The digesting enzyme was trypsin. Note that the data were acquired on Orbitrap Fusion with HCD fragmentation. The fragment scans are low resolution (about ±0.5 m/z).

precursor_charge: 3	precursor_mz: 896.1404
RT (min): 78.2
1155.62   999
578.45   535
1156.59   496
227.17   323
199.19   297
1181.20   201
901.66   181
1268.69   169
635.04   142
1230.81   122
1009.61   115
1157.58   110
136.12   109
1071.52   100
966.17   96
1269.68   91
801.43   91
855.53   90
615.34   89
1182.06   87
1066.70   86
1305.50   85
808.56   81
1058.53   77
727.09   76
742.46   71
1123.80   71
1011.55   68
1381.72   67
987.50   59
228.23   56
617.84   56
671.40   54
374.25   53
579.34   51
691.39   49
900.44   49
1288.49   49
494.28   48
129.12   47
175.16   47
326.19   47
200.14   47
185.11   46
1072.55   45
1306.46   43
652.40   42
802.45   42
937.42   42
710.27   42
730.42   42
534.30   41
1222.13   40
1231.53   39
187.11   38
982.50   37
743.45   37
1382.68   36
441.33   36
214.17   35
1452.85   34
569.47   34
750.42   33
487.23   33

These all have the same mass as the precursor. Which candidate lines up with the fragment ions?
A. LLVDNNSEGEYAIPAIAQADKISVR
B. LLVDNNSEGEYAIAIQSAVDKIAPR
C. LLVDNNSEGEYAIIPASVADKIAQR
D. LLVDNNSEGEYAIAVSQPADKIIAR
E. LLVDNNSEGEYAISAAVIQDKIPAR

C.

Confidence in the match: almost certain
Fragment matches: 136.12 imm. Y; 175.16 y1; 199.19 a2; 227.17 b2; 326.19 b3; 374.25 y3; 441.33 b4; 487.23 y4; 494.28 y9²⁺; 578.45 y11²⁺; 615.34 y5; 635.04 y12²⁺; 691.39 y13²⁺; 727.09 y14²⁺; 730.42 y6; 801.43 y7; 802.45 y7 M+1; 808.56 y15²⁺; 900.44 y8; 901.66 y17²⁺; 966.17 y18²⁺; 987.50 y9; 1009.61 y19²⁺; 1058.53 y10; 1066.70 y20²⁺; 1071.52 b10; 1072.55 b10 M+1; 1123.80 y21²⁺; 1155.62 y11; 1156.59 y11 M+1; 1181.20 y22²⁺; 1230.81 y23²⁺; 1268.69 y12; 1269.68 y12 M+1; 1288.49 b12-NH3; 1305.50 b12; 1306.46 b12 M+1; 1381.72 y13; 1382.68 y13 M+1; 1452.85 y14